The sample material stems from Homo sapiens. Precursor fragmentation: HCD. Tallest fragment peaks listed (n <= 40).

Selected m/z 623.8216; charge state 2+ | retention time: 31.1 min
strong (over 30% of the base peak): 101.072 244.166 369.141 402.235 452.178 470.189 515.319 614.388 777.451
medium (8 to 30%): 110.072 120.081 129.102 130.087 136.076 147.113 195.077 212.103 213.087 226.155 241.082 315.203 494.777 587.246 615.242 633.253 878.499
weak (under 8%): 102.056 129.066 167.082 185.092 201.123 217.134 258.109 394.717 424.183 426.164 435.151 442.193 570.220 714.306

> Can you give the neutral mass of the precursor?
The neutral mass is 1245.629 Da, from (m/z − 1.00728) × 2.

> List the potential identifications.
(-17.03)-QEQTYVISAPK
How sure: 99%

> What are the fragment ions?
ion	m/z
imm. Q	101.072
imm. E	102.056
y1-18	129.102
y1-17	130.087
imm. Y	136.076
y1	147.113
int. IS	201.123
a2	213.087
y2-18	226.155
b2	241.082
y2	244.166
int. EQ	258.109
y3	315.203
b3	369.141
y4	402.235
a4	442.193
b4-18	452.178
b4	470.189
y9-18^2	494.777
y5	515.319
y6	614.388
b5-18	615.242
b5	633.253
b6-18	714.306
y7	777.451
y8	878.499

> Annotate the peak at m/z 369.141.
m/z 369.141 represents b3, namely the first 3 residues (QEQ), charge 1+.

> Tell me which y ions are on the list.
y1, y2, y3, y4, y5, y6, y7 and y8.